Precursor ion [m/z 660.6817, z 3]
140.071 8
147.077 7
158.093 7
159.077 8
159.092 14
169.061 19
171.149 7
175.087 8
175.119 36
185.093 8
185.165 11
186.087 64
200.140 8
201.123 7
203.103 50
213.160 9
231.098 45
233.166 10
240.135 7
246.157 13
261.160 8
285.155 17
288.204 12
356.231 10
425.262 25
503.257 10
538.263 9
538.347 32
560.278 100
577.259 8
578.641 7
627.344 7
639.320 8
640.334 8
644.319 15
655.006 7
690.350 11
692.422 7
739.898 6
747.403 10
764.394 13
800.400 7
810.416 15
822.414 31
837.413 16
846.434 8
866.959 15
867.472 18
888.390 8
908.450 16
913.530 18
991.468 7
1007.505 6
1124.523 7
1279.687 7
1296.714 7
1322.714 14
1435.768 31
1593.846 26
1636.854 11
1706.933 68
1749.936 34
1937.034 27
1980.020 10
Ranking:
* TELGTHEGLEGFK[+43.0058]LHLR: 90%
PTMs: carbamylation on K13
Calculated monoisotopic mass: 1979.0225 Da
Error: +0.4 ppm
Matched intensity: 34%
Bonds covered: 9 of 16
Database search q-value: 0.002
Neutral mass: 1979.023 Da
Residues the ladder does not order: T1-E2, G4-T5, H6-E10, F12-K13
Assigned peaks:
* 158.093 = y(1)-NH3
* 175.119 = y(1)
* 203.103 = a(2)
* 231.098 = b(2)
* 261.160 = y(4)-NH3²⁺
* 288.204 = y(2)
* 425.262 = y(3)
* 538.347 = y(4)
* 655.006 = p-NH3³⁺
* 692.422 = y(5)-NH3
* 739.898 = y(12)²⁺
* 810.416 = y(14)-NH3²⁺
* 866.959 = y(15)-NH3²⁺
* 867.472 = y(15)-NH3²⁺ isotope
* 913.530 = y(7)
* 1124.523 = b(11)
* 1636.854 = y(14)
* 1749.936 = y(15)
* 1980.020 = p

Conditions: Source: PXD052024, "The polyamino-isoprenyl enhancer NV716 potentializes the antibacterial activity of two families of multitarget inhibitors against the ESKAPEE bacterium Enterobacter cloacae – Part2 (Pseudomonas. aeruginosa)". Sample species: Pseudomonas aeruginosa BWHPSA046. Recorded for this sample: strain: PAO1; material: total cell lysate; extract: streptavidin enrichment of desthiobiotin-clicked proteins. Protease used: trypsin. MS used: Q Exactive Plus. The peak lists were processed by MaxQuant, which moves fragments of known charge to their 1+ m/z.